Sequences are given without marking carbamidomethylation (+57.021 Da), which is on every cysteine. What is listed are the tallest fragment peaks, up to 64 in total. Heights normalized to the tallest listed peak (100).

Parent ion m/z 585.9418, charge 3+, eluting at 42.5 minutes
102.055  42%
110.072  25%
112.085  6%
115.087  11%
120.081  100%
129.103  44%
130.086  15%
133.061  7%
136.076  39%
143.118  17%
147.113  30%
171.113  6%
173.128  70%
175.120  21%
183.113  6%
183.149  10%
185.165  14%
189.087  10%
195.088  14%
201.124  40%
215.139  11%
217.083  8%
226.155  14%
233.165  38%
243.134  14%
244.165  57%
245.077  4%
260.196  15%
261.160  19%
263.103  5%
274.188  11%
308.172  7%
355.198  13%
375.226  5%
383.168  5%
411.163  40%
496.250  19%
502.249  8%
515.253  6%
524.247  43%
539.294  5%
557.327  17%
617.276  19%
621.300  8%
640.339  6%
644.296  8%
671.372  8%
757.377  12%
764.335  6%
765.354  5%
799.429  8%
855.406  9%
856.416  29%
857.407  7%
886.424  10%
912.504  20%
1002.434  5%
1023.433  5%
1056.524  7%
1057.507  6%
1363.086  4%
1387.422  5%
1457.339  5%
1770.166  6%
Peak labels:
| m/z | ion |
|---|---|
| 102.055 | E immonium |
| 110.072 | H immonium |
| 120.081 | F immonium |
| 129.103 | y1-H2O |
| 130.086 | y1-NH3 |
| 147.113 | y1 |
| 189.087 | a2 |
| 217.083 | b2 |
| 226.155 | y2-H2O |
| 244.165 | y2 |
| 308.172 | internal GHI |
| 355.198 | y3-H2O |
| 383.168 | a4 |
| 411.163 | b4 |
| 496.250 | a5 |
| 502.249 | y4 |
| 524.247 | b5 |
| 617.276 | y5 |
| 621.300 | b6 |
Likeliest peptide: SEGHIPLEEFDEEPK, probability 0.99
Molecular formula: C77H114N18O29
Monoisotopic mass: 1754.7999 Da
Precursor error: +2.1 ppm
Intensity explained: 47%
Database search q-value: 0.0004
Residues the ladder does not order: S1-E2, G3-H4, L7-F10

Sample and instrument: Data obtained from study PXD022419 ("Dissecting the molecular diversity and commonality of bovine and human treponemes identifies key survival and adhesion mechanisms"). Experimental condition: organism: Treponema pedis; material: cell pellet. Proteins were digested with trypsin. Mass spectrometer: Q Exactive.